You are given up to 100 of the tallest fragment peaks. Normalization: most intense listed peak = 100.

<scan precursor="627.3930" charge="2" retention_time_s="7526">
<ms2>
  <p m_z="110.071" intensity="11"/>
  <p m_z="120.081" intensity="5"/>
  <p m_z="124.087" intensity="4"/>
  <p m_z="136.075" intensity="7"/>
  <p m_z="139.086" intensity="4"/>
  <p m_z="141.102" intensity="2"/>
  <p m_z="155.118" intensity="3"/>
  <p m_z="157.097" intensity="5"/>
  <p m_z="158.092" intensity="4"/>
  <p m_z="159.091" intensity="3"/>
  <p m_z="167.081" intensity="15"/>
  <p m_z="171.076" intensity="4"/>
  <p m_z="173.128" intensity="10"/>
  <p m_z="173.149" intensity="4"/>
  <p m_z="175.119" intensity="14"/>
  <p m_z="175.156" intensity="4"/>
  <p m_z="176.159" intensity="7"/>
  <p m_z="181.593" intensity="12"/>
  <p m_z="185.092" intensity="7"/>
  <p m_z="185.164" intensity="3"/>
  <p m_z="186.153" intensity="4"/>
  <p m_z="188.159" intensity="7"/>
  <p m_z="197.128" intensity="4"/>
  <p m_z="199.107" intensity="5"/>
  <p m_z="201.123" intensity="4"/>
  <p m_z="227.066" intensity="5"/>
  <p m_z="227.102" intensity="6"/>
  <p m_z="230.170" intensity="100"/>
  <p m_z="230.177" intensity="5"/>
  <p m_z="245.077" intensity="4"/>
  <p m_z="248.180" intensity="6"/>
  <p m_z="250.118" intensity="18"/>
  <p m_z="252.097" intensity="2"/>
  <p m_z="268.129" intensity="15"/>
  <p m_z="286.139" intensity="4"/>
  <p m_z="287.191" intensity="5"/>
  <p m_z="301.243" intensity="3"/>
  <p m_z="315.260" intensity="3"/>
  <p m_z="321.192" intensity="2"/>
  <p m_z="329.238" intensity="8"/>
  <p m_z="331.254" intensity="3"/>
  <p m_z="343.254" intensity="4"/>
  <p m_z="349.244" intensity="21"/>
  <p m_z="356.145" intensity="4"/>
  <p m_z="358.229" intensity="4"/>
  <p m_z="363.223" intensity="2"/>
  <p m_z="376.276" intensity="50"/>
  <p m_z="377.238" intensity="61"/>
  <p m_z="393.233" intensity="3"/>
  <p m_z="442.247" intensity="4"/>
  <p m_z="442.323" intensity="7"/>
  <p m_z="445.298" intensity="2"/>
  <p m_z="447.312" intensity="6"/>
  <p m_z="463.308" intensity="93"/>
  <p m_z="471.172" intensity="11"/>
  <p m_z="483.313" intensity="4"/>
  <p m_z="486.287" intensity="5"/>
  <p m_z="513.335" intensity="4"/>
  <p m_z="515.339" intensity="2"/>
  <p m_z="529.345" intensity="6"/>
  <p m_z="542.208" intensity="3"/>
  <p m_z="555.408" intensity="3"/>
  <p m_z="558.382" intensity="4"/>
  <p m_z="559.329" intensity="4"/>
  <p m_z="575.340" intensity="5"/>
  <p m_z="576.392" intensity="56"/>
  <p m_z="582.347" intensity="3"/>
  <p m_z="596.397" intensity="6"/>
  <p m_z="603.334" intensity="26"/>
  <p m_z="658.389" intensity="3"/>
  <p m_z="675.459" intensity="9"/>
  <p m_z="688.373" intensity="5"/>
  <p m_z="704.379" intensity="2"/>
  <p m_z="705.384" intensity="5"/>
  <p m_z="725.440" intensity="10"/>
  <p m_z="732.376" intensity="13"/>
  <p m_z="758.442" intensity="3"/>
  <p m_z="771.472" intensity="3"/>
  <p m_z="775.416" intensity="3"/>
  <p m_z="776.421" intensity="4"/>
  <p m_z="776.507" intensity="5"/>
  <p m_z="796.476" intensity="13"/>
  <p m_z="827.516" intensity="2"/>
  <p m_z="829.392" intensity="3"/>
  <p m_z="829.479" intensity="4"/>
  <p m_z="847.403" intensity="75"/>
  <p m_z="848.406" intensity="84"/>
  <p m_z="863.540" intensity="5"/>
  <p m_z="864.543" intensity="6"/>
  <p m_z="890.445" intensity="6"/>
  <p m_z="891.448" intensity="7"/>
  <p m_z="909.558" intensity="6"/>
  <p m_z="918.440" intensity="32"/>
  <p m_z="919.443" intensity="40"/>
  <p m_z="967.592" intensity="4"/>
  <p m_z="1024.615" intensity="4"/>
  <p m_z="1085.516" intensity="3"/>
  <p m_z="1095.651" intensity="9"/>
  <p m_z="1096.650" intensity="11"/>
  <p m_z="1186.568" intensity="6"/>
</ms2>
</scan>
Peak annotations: [(175.119, "y1"), (529.345, "y5"), (658.389, "y6"), (771.472, "y7"), (967.592, "y9"), (287.191, "b1"), (483.313, "b3"), (596.397, "b4"), (725.440, "b5"), (796.476, "b6"), (909.558, "b7"), (158.092, "y1-NH3"), (377.238, "y7-H2O²⁺"), (230.170, "whole tag")]
Proposed sequence: (+229.16)-GPVLEALVAR (good, 90%)
Modified residues: a TMT 6/10/11-plex tag on the N-terminus; Elemental formula: C54[13C]4H101N14[15N]O15; Monoisotopic mass: 1252.7706 Da; Matched intensity: 21%; Bonds covered: 7 of 9; Species: Sus scrofa; Neutral mass: 1252.771 Da; Order taken from the database: P2-V3, V8-A9
Further peaks fit a co-eluting peptide: (+229.16)-FPEEDAPSTVLSK(+229.16)/3 at m/z 626.68, with y1 376.276, y2 463.308, y3 576.392, b3 603.334, y4 675.459, b4 732.376, y5 776.507, b5 847.403, y6 863.540, b6 918.440

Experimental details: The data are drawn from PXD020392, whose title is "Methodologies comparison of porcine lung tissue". The biological material was derived from Sus scrofa domesticus. Sample conditions: material: lung tissue; tmt mix: control and hydrogen sulfide inhalation lung samples; fraction: fraction 4. Proteins were cut into peptides with trypsin. Mass spectrometer Orbitrap Fusion Lumos, fragmentation HCD.